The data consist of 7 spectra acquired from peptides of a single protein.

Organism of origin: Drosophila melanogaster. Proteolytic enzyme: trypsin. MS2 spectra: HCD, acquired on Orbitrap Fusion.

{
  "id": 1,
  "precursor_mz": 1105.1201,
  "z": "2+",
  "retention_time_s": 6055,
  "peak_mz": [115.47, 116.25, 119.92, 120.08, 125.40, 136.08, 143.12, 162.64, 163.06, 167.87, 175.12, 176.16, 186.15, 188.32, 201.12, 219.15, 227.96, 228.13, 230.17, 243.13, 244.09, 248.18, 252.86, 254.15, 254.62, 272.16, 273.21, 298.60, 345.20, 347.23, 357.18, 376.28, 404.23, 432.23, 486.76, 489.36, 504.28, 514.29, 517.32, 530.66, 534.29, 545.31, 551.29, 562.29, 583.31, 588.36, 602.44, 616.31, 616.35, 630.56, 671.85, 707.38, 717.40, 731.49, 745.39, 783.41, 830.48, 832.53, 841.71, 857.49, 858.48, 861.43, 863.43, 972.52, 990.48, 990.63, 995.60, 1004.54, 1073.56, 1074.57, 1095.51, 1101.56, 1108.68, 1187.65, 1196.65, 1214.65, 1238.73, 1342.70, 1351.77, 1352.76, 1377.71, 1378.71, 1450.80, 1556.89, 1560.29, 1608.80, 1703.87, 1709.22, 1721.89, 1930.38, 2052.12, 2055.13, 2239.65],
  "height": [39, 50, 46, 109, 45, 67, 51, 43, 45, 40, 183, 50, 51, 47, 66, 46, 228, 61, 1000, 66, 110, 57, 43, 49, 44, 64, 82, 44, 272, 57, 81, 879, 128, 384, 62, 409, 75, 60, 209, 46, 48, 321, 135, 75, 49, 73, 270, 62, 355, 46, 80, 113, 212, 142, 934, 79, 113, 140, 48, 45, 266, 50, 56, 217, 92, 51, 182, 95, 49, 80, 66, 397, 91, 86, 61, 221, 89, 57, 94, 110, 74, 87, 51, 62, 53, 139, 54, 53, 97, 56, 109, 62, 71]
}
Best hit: (+229.16)-DSLAEINELYTEIIK(+229.16) - 99%
Labelled peaks:
immonium Y: 136.08
internal-SL: 201.12
internal-IN: 228.13
intact tag: 230.17
internal-EI: 243.13
internal-NE: 244.09
internal-SLA-H2O: 254.15
internal-SLA: 272.16
b1: 345.20
internal-EIN: 357.18
y1: 376.28
a2: 404.23
b2: 432.23
y2: 489.36
a3: 517.32
b3: 545.31
a4: 588.36
y3: 602.44
b4: 616.35
a5: 717.40
y4: 731.49
b5: 745.39
a6: 830.48
y5: 832.53
b6: 858.48
b7: 972.52
y6: 995.60
a8: 1073.56
b8: 1101.56
y7: 1108.68
b9-H2O: 1196.65
b9: 1214.65
y9: 1351.77
b10: 1377.71
b10 M+1: 1378.71
b13-NH3: 1703.87

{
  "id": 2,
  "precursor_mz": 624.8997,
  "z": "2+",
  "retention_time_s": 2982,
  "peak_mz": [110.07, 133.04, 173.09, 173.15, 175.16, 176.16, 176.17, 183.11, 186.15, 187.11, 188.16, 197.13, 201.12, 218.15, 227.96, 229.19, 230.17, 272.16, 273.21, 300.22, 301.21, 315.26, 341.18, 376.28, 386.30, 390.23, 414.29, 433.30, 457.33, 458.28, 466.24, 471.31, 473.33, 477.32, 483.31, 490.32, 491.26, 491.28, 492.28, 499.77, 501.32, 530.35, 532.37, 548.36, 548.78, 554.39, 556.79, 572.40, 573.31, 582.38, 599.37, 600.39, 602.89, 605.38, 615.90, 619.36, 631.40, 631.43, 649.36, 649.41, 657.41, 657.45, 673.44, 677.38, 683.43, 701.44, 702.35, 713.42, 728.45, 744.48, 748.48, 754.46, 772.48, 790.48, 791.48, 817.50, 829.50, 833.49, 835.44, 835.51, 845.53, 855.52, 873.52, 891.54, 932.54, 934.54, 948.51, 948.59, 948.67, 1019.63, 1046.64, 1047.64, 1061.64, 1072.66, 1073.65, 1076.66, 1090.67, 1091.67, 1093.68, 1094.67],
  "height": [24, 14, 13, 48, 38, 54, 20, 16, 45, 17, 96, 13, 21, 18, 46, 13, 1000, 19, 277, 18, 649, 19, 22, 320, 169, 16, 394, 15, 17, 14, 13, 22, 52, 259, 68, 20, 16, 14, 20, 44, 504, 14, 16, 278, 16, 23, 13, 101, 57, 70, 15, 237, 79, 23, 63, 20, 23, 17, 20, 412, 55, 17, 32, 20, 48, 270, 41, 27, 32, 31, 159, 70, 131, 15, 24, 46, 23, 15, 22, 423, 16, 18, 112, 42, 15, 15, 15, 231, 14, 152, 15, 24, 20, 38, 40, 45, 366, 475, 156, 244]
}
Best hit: (+229.16)-AISVTATK(+229.16) - 99%
Labelled peaks:
internal-TA: 173.09
internal-IS-H2O: 183.11
internal-SV: 187.11
internal-IS: 201.12
intact tag: 230.17
internal-VTA: 272.16
a1: 273.21
b1: 301.21
y1: 376.28
a2: 386.30
b2: 414.29
a3: 473.33
y2: 477.32
b3-H2O: 483.31
b3: 501.32
y3-H2O: 530.35
y3: 548.36
a4: 572.40
b4-H2O: 582.38
b4: 600.39
precursor-H2O^2+: 615.90
y4-H2O: 631.40
y4: 649.41
a5: 673.44
b5-H2O: 683.43
b5: 701.44
a6: 744.48
y5: 748.48
b6-H2O: 754.46
b6: 772.48
y6-H2O: 817.50
y6: 835.51
a7: 845.53
b7-H2O: 855.52
b7: 873.52
y7: 948.59

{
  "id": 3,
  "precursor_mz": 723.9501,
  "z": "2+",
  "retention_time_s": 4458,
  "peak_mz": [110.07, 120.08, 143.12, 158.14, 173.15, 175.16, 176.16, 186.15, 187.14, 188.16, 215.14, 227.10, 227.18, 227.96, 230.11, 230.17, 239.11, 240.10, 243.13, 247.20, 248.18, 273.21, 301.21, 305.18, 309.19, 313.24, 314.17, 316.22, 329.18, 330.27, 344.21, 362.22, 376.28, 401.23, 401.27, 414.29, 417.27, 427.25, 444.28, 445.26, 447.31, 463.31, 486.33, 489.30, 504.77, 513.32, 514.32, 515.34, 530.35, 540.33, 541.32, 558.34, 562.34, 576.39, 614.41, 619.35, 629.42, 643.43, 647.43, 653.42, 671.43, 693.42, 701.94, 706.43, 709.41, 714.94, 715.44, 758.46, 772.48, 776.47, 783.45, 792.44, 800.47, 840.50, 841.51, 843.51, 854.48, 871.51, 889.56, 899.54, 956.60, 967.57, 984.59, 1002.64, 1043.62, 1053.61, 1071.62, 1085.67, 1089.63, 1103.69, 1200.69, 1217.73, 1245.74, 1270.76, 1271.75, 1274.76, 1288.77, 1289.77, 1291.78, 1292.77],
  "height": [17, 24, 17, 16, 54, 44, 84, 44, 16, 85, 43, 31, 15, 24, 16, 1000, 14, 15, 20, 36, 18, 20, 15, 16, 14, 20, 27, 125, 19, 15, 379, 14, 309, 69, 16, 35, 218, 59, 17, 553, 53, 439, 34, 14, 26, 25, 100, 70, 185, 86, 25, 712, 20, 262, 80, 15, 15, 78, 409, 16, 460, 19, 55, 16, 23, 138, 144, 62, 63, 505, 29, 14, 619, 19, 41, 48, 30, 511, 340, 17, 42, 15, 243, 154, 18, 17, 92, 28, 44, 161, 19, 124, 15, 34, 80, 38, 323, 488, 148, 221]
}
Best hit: (+229.16)-NTLIEALSK(+229.16) - 99%
Labelled peaks:
internal-TL-CO: 187.14
internal-TL: 215.14
internal-LI: 227.18
intact tag: 230.17
internal-IE: 243.13
internal-IEA: 314.17
a1: 316.22
b1: 344.21
y1: 376.28
a2: 417.27
b2-H2O: 427.25
b2: 445.26
y2: 463.31
a3: 530.35
b3-H2O: 540.33
b3-NH3: 541.32
b3: 558.34
y3: 576.39
y4-H2O: 629.42
a4: 643.43
y4: 647.43
b4-H2O: 653.42
b4: 671.43
precursor-H2O^2+: 714.94
precursor-NH3^2+: 715.44
y5-H2O: 758.46
a5: 772.48
y5: 776.47
b5-NH3: 783.45
b5: 800.47
a6: 843.51
b6-NH3: 854.48
b6: 871.51
y6: 889.56
a7: 956.60
b7-NH3: 967.57
b7: 984.59
y7: 1002.64
a8: 1043.62
b8-H2O: 1053.61
b8: 1071.62
y8-H2O: 1085.67
y8: 1103.69

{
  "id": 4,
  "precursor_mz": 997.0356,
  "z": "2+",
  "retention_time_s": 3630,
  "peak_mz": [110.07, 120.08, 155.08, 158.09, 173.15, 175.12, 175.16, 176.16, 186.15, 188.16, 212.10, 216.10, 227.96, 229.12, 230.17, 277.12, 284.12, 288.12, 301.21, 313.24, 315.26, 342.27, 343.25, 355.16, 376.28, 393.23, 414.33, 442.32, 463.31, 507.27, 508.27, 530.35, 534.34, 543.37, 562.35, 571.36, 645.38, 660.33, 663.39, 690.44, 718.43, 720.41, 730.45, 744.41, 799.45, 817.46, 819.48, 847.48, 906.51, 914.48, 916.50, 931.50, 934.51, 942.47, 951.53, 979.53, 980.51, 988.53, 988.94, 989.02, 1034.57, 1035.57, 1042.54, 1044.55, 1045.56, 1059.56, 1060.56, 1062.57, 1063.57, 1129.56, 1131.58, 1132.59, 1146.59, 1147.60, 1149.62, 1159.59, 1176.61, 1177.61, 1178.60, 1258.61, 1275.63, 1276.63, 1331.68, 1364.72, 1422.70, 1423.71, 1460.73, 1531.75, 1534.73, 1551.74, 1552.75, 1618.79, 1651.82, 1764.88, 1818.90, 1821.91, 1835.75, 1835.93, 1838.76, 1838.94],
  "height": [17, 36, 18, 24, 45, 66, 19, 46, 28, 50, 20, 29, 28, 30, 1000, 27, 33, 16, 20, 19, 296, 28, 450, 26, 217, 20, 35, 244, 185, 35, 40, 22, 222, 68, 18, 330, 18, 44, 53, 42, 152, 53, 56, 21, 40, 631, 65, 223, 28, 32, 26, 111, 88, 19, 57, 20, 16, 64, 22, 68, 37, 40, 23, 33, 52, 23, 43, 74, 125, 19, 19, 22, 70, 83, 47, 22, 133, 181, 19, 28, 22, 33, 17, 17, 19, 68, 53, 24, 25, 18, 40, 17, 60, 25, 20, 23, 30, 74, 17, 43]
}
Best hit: (+229.16)-IVEFESQNPGEASK(+229.16) - 99%
Labelled peaks:
immonium F: 120.08
internal-PG: 155.08
internal-NP: 212.10
internal-SQ: 216.10
internal-VE: 229.12
intact tag: 230.17
internal-EF: 277.12
internal-PGE: 284.12
internal-EAS: 288.12
a1: 315.26
b1: 343.25
internal-PGEA: 355.16
y1: 376.28
a2: 414.33
b2: 442.32
y2: 463.31
y3: 534.34
a3: 543.37
b3: 571.36
y4-H2O: 645.38
y4: 663.39
a4: 690.44
b4: 718.43
y5: 720.41
y6-H2O: 799.45
y6: 817.46
a5: 819.48
b5: 847.48
a6: 906.51
y7-NH3: 914.48
b6-H2O: 916.50
y7: 931.50
b6: 934.51
a7: 1034.57
a7 M+1: 1035.57
y8-NH3: 1042.54
b7-H2O: 1044.55
y8: 1059.56
b7: 1062.57
y9-NH3: 1129.56
y9: 1146.59
y9 M+1: 1147.60
b8-NH3: 1159.59
b8: 1176.61
b8 M+1: 1177.61
y10-NH3: 1258.61
y10: 1275.63
y10 M+1: 1276.63
y11: 1422.70
y12-NH3: 1534.73
y12: 1551.74

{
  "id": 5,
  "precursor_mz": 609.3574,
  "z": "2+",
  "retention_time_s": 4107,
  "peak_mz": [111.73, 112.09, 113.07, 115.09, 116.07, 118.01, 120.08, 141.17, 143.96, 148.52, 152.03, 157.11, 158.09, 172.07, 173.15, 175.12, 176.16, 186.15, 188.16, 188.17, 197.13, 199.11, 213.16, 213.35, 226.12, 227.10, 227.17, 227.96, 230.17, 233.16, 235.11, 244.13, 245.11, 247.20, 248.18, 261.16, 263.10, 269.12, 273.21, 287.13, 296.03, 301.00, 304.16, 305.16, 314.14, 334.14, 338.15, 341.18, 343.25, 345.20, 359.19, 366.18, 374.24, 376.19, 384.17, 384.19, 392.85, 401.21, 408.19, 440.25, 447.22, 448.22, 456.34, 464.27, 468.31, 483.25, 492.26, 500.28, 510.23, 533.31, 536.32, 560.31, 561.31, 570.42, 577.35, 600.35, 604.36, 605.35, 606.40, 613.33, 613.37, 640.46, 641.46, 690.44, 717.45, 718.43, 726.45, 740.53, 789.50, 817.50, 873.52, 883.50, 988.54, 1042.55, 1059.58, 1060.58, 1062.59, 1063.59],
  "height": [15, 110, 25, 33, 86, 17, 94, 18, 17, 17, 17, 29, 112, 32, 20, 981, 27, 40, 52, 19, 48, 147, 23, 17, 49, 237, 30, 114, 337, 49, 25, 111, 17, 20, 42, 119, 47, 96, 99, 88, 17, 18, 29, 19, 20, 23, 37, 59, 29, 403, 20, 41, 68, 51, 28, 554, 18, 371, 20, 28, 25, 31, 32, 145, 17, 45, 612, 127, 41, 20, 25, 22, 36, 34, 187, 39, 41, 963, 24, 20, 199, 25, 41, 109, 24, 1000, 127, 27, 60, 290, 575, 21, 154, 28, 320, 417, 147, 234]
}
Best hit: (+229.16)-DFILVPER - 99%
Labelled peaks:
immonium R-NH3: 112.09
immonium F: 120.08
y1-H2O: 157.11
y1-NH3: 158.09
y1: 175.12
internal-VP: 197.13
internal-PE-CO: 199.11
internal-LV: 213.16
internal-PE: 227.10
internal-IL: 227.17
intact tag: 230.17
internal-FI-CO: 233.16
internal-FI: 261.16
y2-NH3: 287.13
y2: 304.16
b1: 345.20
internal-FIL: 374.24
y3-NH3: 384.19
y3: 401.21
a2: 464.27
y4-NH3: 483.25
b2: 492.26
y4: 500.28
a3: 577.35
precursor-H2O^2+: 600.35
b3: 605.35
y5: 613.37
a4: 690.44
b4: 718.43
y6: 726.45
a5: 789.50
b5: 817.50
y7: 873.52

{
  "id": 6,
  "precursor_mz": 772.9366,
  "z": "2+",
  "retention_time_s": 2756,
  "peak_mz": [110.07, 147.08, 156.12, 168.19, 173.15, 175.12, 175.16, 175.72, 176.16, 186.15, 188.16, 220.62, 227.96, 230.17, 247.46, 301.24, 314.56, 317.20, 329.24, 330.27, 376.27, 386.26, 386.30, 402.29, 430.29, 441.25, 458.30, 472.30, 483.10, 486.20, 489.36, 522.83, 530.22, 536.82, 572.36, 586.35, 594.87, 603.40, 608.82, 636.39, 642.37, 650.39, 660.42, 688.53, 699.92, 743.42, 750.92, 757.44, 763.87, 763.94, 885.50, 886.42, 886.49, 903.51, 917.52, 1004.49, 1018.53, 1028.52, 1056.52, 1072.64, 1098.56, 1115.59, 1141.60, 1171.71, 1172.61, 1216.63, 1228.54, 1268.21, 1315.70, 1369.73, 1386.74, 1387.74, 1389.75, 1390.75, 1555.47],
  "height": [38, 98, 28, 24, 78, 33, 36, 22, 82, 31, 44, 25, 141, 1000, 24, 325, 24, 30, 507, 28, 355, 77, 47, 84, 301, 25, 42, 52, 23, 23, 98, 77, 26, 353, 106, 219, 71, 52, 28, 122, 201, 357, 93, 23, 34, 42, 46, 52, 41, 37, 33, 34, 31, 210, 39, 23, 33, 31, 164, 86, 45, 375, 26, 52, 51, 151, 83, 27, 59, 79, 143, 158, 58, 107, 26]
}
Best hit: (+229.16)-VTPDENGNIK(+229.16) - 99%
Labelled peaks:
intact tag: 230.17
a1: 301.24
b1: 329.24
y1: 376.27
a2: 402.29
b2: 430.29
y2: 489.36
y3: 603.40
y9^2+: 608.82
b4: 642.37
y4: 660.42
y5-NH3: 757.44
precursor-H2O^2+: 763.94
y6-H2O: 885.50
y6: 903.51
y7: 1018.53
a8: 1028.52
b8: 1056.52
y8-NH3: 1098.56
y8: 1115.59
y9: 1216.63

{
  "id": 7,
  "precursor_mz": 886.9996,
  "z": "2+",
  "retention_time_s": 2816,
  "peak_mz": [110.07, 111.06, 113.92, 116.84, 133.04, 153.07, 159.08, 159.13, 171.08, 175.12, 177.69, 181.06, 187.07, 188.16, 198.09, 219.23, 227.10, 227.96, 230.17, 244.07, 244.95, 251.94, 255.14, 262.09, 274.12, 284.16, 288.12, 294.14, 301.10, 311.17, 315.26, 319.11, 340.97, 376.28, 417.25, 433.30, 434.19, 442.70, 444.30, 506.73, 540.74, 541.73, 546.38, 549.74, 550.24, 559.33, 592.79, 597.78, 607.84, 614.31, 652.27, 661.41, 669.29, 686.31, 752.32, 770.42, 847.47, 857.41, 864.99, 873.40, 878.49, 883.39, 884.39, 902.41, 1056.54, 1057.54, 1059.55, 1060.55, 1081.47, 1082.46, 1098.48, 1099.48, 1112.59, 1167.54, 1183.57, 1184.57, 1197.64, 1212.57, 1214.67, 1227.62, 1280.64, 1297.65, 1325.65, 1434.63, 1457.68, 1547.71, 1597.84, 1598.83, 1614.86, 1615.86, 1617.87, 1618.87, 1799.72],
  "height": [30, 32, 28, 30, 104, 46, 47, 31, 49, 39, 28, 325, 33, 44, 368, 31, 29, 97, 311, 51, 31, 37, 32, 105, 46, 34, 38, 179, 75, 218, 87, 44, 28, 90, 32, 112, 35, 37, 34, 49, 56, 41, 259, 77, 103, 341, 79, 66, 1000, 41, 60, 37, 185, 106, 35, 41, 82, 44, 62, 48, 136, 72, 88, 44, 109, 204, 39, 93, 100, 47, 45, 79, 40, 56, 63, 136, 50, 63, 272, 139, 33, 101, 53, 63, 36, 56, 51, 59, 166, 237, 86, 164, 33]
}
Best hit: (+229.16)-ITDPNRGEDIGK(+229.16) - 99%
Labelled peaks:
intact tag: 230.17
a1: 315.26
y1: 376.28
y2: 433.30
b2: 444.30
y3: 546.38
b3: 559.33
y9^2+: 607.84
b9^2+: 614.31
y4: 661.41
internal-PNRGED: 669.29
b5: 770.42
y6: 847.47
precursor-NH3^2+: 878.49
b8: 1112.59
y9-NH3: 1197.64
y9: 1214.67
b9: 1227.62

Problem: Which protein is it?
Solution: Tripeptidyl-peptidase 2 (TppII, Q9V6K1).

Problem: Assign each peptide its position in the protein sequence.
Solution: VTPDENGNIK (170-179), IVEFESQNPGEASK (246-259), AISVTATK (581-588), DFILVPER (773-780), ITDPNRGEDIGK (790-801), NTLIEALSK (1325-1333), DSLAEINELYTEIIK (1350-1364).

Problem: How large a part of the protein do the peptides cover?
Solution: The sequence coverage is 76 of 1441 residues, equal to 5%.